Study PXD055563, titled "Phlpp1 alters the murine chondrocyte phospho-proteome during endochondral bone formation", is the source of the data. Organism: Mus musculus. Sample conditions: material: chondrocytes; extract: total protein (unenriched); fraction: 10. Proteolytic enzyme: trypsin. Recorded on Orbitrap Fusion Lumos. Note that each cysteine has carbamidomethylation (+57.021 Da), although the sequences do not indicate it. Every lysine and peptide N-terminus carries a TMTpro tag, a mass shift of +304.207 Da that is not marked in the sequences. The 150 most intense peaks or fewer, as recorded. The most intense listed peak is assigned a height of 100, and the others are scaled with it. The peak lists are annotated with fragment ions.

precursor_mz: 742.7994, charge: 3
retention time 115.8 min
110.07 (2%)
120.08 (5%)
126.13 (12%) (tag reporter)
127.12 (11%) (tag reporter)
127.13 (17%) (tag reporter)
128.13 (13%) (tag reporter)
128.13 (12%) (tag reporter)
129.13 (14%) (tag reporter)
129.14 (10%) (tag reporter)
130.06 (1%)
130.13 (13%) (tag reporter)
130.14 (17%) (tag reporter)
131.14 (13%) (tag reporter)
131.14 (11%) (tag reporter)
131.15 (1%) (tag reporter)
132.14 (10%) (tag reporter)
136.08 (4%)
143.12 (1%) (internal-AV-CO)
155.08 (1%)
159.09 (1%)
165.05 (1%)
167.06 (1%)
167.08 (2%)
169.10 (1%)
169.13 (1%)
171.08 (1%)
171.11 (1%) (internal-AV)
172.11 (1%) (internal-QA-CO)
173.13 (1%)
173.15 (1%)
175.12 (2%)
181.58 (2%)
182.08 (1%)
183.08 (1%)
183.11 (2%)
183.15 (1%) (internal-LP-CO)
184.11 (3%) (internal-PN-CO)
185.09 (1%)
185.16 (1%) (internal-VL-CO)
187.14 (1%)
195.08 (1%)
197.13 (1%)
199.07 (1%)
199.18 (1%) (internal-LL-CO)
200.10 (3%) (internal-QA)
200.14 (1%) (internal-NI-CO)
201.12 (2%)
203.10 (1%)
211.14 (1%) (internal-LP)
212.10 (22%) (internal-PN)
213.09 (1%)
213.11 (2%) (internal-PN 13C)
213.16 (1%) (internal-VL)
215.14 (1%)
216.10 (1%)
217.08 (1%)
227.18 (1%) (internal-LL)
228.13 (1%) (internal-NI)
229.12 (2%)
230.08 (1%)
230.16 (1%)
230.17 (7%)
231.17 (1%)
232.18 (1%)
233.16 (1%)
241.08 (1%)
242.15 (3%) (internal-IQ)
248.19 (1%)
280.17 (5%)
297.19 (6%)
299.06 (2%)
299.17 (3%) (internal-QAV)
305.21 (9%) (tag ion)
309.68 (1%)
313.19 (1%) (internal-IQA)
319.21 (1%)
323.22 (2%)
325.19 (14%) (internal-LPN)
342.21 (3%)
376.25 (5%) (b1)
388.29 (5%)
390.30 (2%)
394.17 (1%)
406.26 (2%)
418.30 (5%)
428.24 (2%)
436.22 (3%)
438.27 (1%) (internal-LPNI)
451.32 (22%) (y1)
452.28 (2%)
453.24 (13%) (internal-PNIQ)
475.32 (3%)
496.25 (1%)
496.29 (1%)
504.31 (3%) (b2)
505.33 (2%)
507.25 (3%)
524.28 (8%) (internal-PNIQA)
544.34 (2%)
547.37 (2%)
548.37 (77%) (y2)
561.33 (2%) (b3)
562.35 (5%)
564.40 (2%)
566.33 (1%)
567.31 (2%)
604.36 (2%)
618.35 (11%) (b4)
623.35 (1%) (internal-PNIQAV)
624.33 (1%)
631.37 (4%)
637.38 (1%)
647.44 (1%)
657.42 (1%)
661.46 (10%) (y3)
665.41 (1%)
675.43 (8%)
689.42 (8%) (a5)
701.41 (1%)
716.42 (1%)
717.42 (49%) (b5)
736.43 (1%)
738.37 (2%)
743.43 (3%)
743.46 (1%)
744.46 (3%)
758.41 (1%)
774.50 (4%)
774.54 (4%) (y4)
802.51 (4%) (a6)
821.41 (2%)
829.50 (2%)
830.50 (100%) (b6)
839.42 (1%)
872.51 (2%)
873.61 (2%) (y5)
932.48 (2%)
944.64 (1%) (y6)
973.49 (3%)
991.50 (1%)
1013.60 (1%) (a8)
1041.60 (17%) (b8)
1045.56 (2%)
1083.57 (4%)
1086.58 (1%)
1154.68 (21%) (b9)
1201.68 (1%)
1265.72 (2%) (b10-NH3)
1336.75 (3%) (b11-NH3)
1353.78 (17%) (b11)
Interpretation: AQGGVLPNIQAVLLPK (high)
Molecular formula: C90[13C]14H178N22[15N]4O26
Calculated monoisotopic mass: 2225.3757 Da
Matched intensity: 78%
Bond coverage: 14 of 15
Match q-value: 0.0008
Specificity: one end was not made by the enzyme